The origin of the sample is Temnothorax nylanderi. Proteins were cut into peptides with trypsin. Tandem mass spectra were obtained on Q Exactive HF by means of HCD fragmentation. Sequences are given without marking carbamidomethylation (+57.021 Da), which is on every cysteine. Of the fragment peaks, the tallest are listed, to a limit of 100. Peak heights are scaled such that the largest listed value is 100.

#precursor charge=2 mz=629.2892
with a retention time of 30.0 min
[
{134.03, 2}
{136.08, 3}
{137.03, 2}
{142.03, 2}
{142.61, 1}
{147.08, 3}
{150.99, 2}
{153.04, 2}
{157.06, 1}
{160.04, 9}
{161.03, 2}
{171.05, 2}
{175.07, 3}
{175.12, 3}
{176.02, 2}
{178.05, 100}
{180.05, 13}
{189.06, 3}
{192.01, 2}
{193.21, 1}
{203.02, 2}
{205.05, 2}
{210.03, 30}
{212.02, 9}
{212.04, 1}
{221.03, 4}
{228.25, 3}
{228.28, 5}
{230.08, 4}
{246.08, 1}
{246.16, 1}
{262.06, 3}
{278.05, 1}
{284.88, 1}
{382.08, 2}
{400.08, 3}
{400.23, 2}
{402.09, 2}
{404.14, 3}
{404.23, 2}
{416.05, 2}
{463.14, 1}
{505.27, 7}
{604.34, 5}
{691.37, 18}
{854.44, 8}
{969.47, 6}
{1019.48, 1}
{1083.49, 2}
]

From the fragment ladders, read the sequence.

Taking the precursor at m/z 629.2892 with its charge of 2+, we get a neutral mass of 1256.564 Da.

Series: y; read from: C-terminus; start: water plus a proton (19.018):
y1 175.12: +156.10 = R
y? 404.23: +229.11 = a mass that would fit Q + T
y? 505.27: +101.04 = T
y? 604.34: +99.07 = V
y? 691.37: +87.03 = S
y? 854.44: +163.07 = Y
y? 969.47: +115.03 = D
Last y -> MH+ (whole peptide): 288.10 = a mass that would fit C(+57.02) + Q

The b series is read from the N-terminus and starts from a proton (1.007):
b2 175.07: +174.06 = a mass that would fit S + S
b4 404.14: +229.07 = a mass that would fit D + N

Between the cleavages of b 175.07 and y 969.47, by the precursor mass: 114.04 = N

These steps get as far as [174.06]NDYSVT[229.11]R, leaving the gaps open.

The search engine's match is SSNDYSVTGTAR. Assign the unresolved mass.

Gap 174.06 -> SS (174.064)
Gap 229.11 -> GTA (229.106)
Whole peptide: calculated 1256.563 Da, measured 1256.564.

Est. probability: 99%
Ions assigned:
175.12 y1
404.23 y4
505.27 y5
604.34 y6
691.37 y7
854.44 y8
969.47 y9
175.07 b2
404.14 b4
157.06 b2-18
147.08 a2
136.08 imm. Y